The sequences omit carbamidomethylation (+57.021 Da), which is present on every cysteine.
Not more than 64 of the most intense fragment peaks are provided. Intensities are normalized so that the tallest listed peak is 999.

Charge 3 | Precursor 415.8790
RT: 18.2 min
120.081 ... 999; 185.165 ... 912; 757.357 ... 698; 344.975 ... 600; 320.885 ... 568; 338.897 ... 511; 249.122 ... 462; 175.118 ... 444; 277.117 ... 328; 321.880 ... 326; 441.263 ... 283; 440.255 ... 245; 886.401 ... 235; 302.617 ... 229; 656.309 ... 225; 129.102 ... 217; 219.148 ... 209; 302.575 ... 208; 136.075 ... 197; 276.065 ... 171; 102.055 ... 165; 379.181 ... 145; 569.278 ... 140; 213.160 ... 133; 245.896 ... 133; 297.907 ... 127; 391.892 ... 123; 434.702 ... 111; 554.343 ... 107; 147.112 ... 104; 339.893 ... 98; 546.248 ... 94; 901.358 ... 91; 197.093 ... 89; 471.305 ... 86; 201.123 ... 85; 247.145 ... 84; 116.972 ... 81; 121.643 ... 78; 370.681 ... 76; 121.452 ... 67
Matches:
1. IVFETSEQHR, 99%
Elemental formula: C54H84N16O18
Precursor mass error: +0.2 ppm
Explained intensity: 41%
Bond coverage: 6 of 9
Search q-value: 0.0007
From protein: Short-chain dehydrogenase (ASPBRDRAFT_163630, A0A1L9U3Z2)
Position in protein: 158-167
Residues whose order the peaks leave open: I1-V2, E7-H9
Assigned peaks: y1 +R at 175.118, y4 +EQH at 569.278, y5 +S at 656.309, y6 +T at 757.357, y6++ at 379.181, y7 +E at 886.401, b2 +IV at 213.160, y7-H2O++ at 434.702, a2 at 185.165, imm(E) at 102.055, imm(F) at 120.081

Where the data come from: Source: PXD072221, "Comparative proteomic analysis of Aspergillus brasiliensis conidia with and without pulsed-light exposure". Sample: Aspergillus brasiliensis CBS 101740. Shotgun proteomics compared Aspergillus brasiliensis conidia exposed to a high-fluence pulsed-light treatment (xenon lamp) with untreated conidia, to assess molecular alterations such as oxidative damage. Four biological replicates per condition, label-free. Enzyme: trypsin. The instrument used was Q Exactive HF.